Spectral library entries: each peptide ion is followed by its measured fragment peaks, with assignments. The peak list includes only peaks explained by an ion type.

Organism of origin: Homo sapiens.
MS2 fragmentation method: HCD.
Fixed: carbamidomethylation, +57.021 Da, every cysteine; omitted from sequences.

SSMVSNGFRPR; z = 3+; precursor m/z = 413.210
120.082/7 <F immonium>,
147.077/27 <a2>,
157.062/2 <b2-18>,
175.073/17 <b2>,
175.120/6 <y1>,
187.108/2 <int VS>,
191.086/6 <int SM-28>,
201.070/1 <int SM-18>,
203.123/19 <int MV-28>,
219.081/4 <int SM>,
231.117/7 <int MV>,
255.146/2 <y2-17>,
272.173/6 <y2>,
288.103/8 <b3-18>,
306.113/1 <b3>,
316.687/3 <y5^2+>,
365.195/2 <y6-17^2+>,
373.709/6 <y6^2+>,
407.207/2 <p-18^3+>,
407.539/4 <p-17^3+>,
408.216/2 <y7-18^2+>,
408.713/4 <y7-17^2+>,
411.248/2 <y3-17>,
417.225/60 <y7^2+>,
457.756/3 <y8-18^2+>,
458.254/5 <int GFRP>,
466.760/100 <y8^2+>,
523.276/3 <y9-18^2+>,
532.281/87 <y9^2+>,
558.320/1 <y4-17>,
566.792/6 <y10-18^2+>,
575.797/24 <y10^2+>,
615.341/4 <y5-17>,
632.368/3 <y5>,
746.411/2 <y6>,
816.416/14 <y7-17>,
833.447/7 <y7>
Assignment confidence: 0.99